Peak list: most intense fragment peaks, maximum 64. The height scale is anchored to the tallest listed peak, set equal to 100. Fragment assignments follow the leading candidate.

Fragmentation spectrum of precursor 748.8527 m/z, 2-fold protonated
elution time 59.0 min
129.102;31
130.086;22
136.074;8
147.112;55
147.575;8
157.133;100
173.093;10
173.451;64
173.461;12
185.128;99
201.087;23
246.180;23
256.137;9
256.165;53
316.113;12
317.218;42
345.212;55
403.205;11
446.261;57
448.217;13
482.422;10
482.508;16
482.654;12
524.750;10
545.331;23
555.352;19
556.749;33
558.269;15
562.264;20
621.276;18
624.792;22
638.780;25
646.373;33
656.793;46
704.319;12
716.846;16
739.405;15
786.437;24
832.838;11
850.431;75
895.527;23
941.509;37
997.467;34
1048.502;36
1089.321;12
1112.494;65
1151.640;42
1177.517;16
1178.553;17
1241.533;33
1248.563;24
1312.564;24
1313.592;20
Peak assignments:
147.112  y(1)
246.180  y(2)
317.218  y(3)
446.261  y(4)
545.331  y(5)
646.373  y(6)
850.431  y(8)
997.467  y(9)
1112.494  y(10)
556.749  y(10)^2+
1241.533  y(11)
621.276  y(11)^2+
1312.564  y(12)
656.793  y(12)^2+
185.128  b(2)
256.165  b(3)
129.102  y(1)-18
130.086  y(1)-17
786.437  y(8)-64
524.750  y(10)-64^2+
624.792  y(12)-64^2+
704.319  y(13)-18^2+
157.133  a(2)
716.846  precursor-64^2+
173.093  AE-28 internal
201.087  AE internal
316.113  AED internal
Shortlist:
- ALAEDM(+15.99)GM(+15.99)TVEAVK (99%)
PTMs: oxidation on M6 and oxidation on M8 | Formula: C61H105N15O24S2 | Calculated monoisotopic mass: 1495.6898 Da | Precursor error: +0.7 ppm | Share of listed intensity explained: 64% | Bond coverage: 11 of 13 | Neutral mass: 1495.691 Da

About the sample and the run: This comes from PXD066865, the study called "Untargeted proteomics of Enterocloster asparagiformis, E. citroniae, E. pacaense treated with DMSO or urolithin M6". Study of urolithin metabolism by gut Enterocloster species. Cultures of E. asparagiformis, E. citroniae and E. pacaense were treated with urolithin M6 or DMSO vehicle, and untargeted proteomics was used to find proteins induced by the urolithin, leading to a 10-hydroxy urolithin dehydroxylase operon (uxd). Sample details: material: cell lysate; treatment: vehicle (DMSO); time: 4 h. Proteolysis was carried out with trypsin. The spectra were recorded on Orbitrap Fusion.